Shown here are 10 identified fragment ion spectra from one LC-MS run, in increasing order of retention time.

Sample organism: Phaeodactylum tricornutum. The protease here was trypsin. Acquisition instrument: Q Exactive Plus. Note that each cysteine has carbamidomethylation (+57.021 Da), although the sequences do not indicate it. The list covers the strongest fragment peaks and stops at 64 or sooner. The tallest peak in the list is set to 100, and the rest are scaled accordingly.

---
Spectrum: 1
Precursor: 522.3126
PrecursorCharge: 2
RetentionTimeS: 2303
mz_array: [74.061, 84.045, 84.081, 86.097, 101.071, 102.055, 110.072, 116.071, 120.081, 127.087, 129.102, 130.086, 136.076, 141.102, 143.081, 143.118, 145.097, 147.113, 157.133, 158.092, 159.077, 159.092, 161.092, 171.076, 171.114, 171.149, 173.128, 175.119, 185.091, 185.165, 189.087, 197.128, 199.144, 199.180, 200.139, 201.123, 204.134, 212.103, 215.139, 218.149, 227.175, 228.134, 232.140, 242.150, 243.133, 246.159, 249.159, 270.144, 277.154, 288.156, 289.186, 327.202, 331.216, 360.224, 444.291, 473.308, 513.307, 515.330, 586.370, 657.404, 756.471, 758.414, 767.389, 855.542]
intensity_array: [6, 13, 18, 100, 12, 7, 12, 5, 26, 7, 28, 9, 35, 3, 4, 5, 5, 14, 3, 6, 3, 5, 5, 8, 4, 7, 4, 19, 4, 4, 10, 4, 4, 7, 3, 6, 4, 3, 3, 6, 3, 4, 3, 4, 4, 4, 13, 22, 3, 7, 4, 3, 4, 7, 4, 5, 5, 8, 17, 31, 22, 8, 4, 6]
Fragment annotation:
| m/z | ion |
|---|---|
| 86.097 | immonium L/I |
| 657.404 | y7 |
| 270.144 | b3-H2O |
| 756.471 | y8 |
| 175.119 | y1 |
| 586.370 | y6 |
| 189.087 | b2 |
| 515.330 | y5 |
| 171.076 | b2-H2O |
| 171.149 | internal-VV-CO |
| 288.156 | b3 |
| 201.123 | internal-TV |
| 74.061 | immonium T |
| 855.542 | y9 |
| 158.092 | y1-NH3 |
| 143.118 | internal-VA-CO |
| 161.092 | a2 |
| 513.307 | precursor-H2O 2+ |
| 173.128 | internal-TV-CO |
| 242.150 | internal-VAA |
| 171.114 | internal-VA |
| 199.144 | internal-VV |
| 444.291 | y4 |
| 143.081 | internal-AA |
| 327.202 | internal-AAAL |
| 232.140 | y2 |
Hits:
* STVVAAALVGR 0.99
Mass error: -2.7 ppm; Explained intensity: 51%

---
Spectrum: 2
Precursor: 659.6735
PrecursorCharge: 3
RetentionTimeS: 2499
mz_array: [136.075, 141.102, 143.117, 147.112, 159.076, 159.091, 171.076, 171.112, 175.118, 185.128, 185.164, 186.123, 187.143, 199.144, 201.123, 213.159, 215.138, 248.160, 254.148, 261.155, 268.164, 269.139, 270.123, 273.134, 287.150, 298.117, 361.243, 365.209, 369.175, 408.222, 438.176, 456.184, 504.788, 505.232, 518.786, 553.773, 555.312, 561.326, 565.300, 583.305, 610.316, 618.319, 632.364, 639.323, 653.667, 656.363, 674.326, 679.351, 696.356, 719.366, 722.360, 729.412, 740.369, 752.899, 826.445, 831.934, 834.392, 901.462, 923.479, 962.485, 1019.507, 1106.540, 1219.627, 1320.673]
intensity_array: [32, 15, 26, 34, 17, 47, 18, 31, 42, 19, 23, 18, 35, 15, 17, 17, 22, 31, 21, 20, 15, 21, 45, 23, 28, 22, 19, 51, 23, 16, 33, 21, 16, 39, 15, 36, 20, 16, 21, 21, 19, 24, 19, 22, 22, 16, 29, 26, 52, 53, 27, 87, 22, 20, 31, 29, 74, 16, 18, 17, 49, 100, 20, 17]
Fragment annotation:
| m/z | ion |
|---|---|
| 1106.540 | y10 |
| 834.392 | y7 |
| 719.366 | y6 |
| 696.356 | y13 2+ |
| 1019.507 | y9 |
| 159.091 | immonium W |
| 175.118 | y1 |
| 505.232 | y4 |
| 553.773 | y10 2+ |
| 187.143 | internal-TL-CO |
| 831.934 | y16 2+ |
| 287.150 | a2 |
| 618.319 | y5 |
| 215.138 | internal-TL |
| 298.117 | b2-NH3 |
| 639.323 | b6-H2O |
| 740.369 | b7-H2O |
| 653.667 | precursor-H2O 3+ |
| 456.184 | b4-NH3 |
| 752.899 | y14 2+ |
| 1219.627 | y11 |
| 610.316 | y11 2+ |
| 185.128 | internal-LA |
| 186.123 | internal-GK |
| 159.076 | internal-GT |
| 1320.673 | y12 |
| 962.485 | y8 |
| 201.123 | internal-IS |
Hits:
* QWGTLATISGKDTISNER 0.99
Mass error: +1.2 ppm; Explained intensity: 50%

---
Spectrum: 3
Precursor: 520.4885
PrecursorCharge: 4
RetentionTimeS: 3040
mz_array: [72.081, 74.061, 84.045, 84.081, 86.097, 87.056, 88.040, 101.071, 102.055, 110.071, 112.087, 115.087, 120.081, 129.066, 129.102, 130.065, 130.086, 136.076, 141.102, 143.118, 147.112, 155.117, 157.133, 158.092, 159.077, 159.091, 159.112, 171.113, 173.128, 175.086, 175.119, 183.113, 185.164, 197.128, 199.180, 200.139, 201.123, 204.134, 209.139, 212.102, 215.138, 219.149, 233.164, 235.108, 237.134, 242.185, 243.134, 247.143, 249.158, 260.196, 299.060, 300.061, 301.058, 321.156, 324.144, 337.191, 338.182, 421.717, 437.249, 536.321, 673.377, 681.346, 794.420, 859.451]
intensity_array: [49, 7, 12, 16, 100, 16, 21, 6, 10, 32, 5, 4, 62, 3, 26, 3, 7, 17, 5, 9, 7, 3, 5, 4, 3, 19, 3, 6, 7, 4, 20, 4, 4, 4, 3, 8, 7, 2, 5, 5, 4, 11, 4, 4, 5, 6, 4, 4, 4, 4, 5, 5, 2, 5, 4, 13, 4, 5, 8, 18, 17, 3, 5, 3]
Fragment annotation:
| m/z | ion |
|---|---|
| 86.097 | immonium L/I |
| 120.081 | immonium F |
| 72.081 | immonium V |
| 110.071 | immonium H |
| 88.040 | immonium D |
| 175.119 | y1 |
| 159.091 | immonium W |
| 536.321 | y4 |
| 136.076 | immonium Y |
| 673.377 | y5 |
| 87.056 | a1 |
| 337.191 | y5 2+ |
| 437.249 | y3 |
| 200.139 | a2 |
| 421.717 | y6-NH3 2+ |
| 112.087 | immonium R-NH3 |
| 321.156 | y2-NH3 |
| 209.139 | internal-HV-CO |
| 237.134 | internal-HV |
| 158.092 | y1-NH3 |
| 338.182 | y2 |
| 324.144 | internal-WH |
| 859.451 | y6 |
Hits:
* NLRDDDNDDFWHVVYR 0.90
Mass error: +0.3 ppm; Explained intensity: 65%

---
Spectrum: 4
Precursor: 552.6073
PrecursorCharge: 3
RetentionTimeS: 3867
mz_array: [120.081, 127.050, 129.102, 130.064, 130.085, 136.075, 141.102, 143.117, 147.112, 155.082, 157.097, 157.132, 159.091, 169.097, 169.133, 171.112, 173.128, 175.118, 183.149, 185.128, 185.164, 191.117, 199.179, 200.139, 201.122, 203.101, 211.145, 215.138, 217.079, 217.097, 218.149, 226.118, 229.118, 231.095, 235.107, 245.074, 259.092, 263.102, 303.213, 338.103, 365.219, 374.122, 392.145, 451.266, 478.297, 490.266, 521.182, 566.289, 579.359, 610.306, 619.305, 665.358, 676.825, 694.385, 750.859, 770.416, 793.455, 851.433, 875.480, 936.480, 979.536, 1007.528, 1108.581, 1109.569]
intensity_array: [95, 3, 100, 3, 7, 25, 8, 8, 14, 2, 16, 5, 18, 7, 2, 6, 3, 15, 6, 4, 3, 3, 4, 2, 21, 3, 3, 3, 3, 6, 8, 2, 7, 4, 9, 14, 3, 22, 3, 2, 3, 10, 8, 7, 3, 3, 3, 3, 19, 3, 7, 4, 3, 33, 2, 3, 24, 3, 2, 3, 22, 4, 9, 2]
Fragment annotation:
| m/z | ion |
|---|---|
| 129.102 | a2 |
| 120.081 | immonium F |
| 694.385 | y5 |
| 136.075 | immonium Y |
| 793.455 | y6 |
| 979.536 | y7 |
| 263.102 | internal-FD |
| 579.359 | y4 |
| 159.091 | immonium W |
| 157.097 | b2 |
| 147.112 | y1 |
| 245.074 | internal-DE |
| 1108.581 | y8 |
| 235.107 | internal-FD-CO |
| 392.145 | internal-FDE |
| 130.085 | y1-NH3 |
| 619.305 | y9 2+ |
| 231.095 | internal-EE-CO |
| 303.213 | y2 |
| 676.825 | y10 2+ |
| 259.092 | internal-EE |
| 610.306 | y9-H2O 2+ |
| 521.182 | internal-FDEE |
| 217.079 | internal-DE-CO |
| 490.266 | y7 2+ |
| 200.139 | y3-NH3 2+ |
Hits:
* GVFDEEWVDYLRK 0.99
Mass error: +0.6 ppm; Explained intensity: 72%

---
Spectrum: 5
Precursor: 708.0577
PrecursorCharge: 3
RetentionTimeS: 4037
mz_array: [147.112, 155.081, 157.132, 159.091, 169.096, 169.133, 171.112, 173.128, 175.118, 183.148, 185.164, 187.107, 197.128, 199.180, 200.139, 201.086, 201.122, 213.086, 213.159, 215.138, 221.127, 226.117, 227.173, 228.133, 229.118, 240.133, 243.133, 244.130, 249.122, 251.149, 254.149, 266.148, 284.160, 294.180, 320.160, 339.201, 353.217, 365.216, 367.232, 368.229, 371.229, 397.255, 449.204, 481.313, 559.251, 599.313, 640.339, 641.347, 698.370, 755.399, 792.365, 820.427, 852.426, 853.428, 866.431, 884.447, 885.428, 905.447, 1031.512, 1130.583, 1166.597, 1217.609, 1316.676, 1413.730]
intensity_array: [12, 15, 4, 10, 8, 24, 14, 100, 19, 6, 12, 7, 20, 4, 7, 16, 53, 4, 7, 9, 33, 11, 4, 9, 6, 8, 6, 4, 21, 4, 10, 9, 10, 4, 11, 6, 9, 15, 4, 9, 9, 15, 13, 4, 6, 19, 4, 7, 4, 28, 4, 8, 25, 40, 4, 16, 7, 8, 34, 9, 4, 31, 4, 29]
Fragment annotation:
| m/z | ion |
|---|---|
| 173.128 | a2 |
| 201.122 | b2 |
| 1031.512 | y9 |
| 1217.609 | y11 |
| 1413.730 | y13 |
| 755.399 | y7 |
| 169.133 | internal-PV-CO |
| 197.128 | internal-PV |
| 599.313 | y5 |
| 884.447 | y8 |
| 155.081 | internal-GP |
| 365.216 | internal-PAPV |
| 397.255 | y3 |
| 171.112 | internal-LG |
| 185.164 | internal-VL-CO |
| 147.112 | y1 |
| 226.117 | internal-GPA |
| 284.160 | internal-PVS |
| 228.133 | internal-GLG |
| 371.229 | b4 |
| 1130.583 | y10 |
| 266.148 | internal-PAP |
| 353.217 | b4-H2O |
| 169.096 | internal-PA |
| 213.159 | internal-VL |
| 641.347 | y19 3+ |
| 187.107 | internal-VS |
| 339.201 | internal-LGPA |
| 244.130 | internal-GVS |
| 866.431 | y8-H2O |
| 1316.676 | y12 |
| 251.149 | internal-HL |
Hits:
* TVLGLGPAPVSVFEGVSDHLK 0.99
Mass error: +2.0 ppm; Explained intensity: 63%

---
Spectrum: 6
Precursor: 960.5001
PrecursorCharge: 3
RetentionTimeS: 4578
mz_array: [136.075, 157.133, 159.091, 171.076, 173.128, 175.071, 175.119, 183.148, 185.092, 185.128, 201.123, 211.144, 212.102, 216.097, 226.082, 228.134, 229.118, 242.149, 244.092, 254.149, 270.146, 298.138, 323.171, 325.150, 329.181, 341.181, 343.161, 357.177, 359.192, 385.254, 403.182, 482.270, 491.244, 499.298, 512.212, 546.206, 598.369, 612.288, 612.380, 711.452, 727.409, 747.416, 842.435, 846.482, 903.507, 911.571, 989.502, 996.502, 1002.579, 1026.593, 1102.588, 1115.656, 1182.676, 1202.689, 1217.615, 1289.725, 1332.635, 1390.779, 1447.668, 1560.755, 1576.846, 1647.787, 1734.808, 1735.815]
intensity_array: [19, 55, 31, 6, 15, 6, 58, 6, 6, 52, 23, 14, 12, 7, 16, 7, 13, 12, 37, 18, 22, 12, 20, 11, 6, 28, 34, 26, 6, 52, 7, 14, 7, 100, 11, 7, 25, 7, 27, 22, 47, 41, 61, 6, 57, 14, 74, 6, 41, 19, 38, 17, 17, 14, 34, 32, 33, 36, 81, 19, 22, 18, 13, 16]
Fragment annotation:
| m/z | ion |
|---|---|
| 499.298 | y4 |
| 175.119 | y1 |
| 612.380 | y5 |
| 711.452 | y6 |
| 1026.593 | y9 |
| 1182.676 | y11 |
| 482.270 | y4-NH3 |
| 911.571 | y8 |
| 996.502 | b11 |
Hits:
* VGGAGLAQIDNPESGPSFGVDSLVIPLNR 0.90
Mass error: -1.4 ppm; Explained intensity: 17%

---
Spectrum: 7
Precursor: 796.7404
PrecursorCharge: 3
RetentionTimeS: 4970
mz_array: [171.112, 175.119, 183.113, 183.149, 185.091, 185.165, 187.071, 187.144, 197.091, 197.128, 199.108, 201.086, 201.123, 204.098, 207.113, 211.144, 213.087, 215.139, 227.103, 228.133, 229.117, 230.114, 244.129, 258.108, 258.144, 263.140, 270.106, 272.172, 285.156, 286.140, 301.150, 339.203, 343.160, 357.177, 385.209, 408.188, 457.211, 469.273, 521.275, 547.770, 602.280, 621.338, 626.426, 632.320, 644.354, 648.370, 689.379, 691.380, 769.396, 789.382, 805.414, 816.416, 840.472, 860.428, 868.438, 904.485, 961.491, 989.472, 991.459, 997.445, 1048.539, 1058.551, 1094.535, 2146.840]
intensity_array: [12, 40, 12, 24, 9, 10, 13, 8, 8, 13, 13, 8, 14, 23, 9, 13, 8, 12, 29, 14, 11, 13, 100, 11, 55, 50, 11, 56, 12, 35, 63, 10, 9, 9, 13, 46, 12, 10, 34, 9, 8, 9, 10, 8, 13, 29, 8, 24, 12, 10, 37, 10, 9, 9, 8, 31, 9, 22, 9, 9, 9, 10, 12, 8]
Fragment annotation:
| m/z | ion |
|---|---|
| 408.188 | y3 |
| 805.414 | y7 |
| 521.275 | y4 |
| 904.485 | y8 |
| 691.380 | y6 |
| 228.133 | b2 |
| 997.445 | b11-H2O |
| 343.160 | b3 |
Hits:
* LNDGVAATGSEVQELVNAVICTK 0.90
Mass error: -0.4 ppm; Explained intensity: 17%

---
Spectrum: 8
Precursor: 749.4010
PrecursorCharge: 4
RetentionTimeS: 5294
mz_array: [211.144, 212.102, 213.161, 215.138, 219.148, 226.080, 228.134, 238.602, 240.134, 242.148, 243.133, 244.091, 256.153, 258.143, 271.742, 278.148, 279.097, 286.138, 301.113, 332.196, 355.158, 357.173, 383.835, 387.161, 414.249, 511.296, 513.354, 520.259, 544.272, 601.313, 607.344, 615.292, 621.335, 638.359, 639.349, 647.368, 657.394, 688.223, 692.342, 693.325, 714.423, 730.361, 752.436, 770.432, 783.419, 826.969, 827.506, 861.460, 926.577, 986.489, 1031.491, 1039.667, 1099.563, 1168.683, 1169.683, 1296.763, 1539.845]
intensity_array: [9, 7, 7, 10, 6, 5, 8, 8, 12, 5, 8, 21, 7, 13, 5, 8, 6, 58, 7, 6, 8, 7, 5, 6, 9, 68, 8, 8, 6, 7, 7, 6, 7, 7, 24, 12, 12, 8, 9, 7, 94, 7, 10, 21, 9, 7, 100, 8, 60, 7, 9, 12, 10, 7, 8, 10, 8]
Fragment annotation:
| m/z | ion |
|---|---|
| 827.506 | y8 |
| 714.423 | y7 |
| 926.577 | y9 |
| 286.138 | b3 |
| 770.432 | y15 2+ |
| 244.091 | internal-NE |
| 258.143 | a3 |
| 1039.667 | y10 |
| 657.394 | y6 |
| 215.138 | internal-EL-CO |
| 1296.763 | y13 |
| 211.144 | internal-PL |
| 1539.845 | y15 |
| 1169.683 | y11 M+1 |
| 243.133 | internal-EL |
| 228.134 | internal-VQ |
| 513.354 | y4 |
| 826.969 | y16 2+ |
| 301.113 | internal-NEG |
| 213.161 | internal-LV |
| 1168.683 | y11 |
| 357.173 | b4 |
| 242.148 | internal-AVA |
| 226.080 | internal-NE-H2O |
Hits:
* DAVASVDEKVQEAINEGAELVLGGSPLKR 0.90
Mass error: +2.7 ppm; Explained intensity: 61%

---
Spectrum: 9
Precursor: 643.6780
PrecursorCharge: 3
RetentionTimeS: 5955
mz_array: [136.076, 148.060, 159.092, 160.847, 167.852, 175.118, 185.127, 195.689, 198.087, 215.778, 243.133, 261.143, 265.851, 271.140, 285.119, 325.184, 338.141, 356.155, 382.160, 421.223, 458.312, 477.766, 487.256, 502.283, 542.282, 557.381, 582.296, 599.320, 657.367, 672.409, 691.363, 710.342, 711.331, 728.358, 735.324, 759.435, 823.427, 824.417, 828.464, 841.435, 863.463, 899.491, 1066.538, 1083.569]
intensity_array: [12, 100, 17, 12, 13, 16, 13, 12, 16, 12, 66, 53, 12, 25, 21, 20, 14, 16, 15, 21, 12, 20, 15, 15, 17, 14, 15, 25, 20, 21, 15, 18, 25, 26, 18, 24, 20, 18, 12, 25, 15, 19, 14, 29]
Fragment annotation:
| m/z | ion |
|---|---|
| 148.060 | y1 |
| 243.133 | y2-H2O |
| 261.143 | y2 |
| 1083.569 | b10 |
| 728.358 | b7 |
| 711.331 | b7-NH3 |
| 841.435 | b8 |
| 599.320 | b6 |
| 271.140 | b3 |
| 823.427 | b8-H2O |
| 710.342 | b7-H2O |
| 824.417 | b8-NH3 |
| 582.296 | b6-NH3 |
| 1066.538 | b10-NH3 |
| 185.127 | internal-AL |
Hits:
* QAAVTQELLEIVSGASALE 0.90
Mass error: +1.0 ppm; Explained intensity: 50%

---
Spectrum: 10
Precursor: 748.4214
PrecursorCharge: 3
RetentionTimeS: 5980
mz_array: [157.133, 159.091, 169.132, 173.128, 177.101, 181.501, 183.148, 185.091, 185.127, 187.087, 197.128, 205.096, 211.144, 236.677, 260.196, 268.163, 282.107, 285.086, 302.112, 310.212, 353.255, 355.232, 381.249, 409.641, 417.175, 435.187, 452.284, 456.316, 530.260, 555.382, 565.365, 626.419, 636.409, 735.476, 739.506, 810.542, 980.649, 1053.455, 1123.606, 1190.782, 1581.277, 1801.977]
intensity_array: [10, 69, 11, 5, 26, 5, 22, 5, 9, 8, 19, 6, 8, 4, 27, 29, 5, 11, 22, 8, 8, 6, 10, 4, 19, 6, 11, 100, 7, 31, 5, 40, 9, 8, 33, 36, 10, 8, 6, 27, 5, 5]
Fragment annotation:
| m/z | ion |
|---|---|
| 456.316 | y4 |
| 159.091 | immonium W |
| 626.419 | y6 |
| 810.542 | y8 |
| 739.506 | y7 |
| 555.382 | y5 |
| 268.163 | internal-PLG |
| 260.196 | y2 |
| 1190.782 | y12 |
| 177.101 | a2 |
| 302.112 | internal-WD |
| 183.148 | internal-IP-CO |
| 197.128 | internal-VP |
| 452.284 | internal-PLGIA |
| 169.132 | internal-VP-CO |
| 157.133 | internal-IA-CO |
| 980.649 | y10 |
| 381.249 | internal-IPLG |
| 185.127 | internal-IA |
| 310.212 | internal-PVL |
| 187.087 | b2-H2O |
| 1053.455 | b9 |
| 211.144 | internal-IP |
| 355.232 | internal-LGIA |
| 435.187 | internal-PSYS |
| 205.096 | b2 |
| 565.365 | internal-PLGIAL |
| 185.091 | internal-PS |
Hits:
* GFWDPSYSIPLGIALAVPVLK 0.90
Mass error: +1.0 ppm; Explained intensity: 86%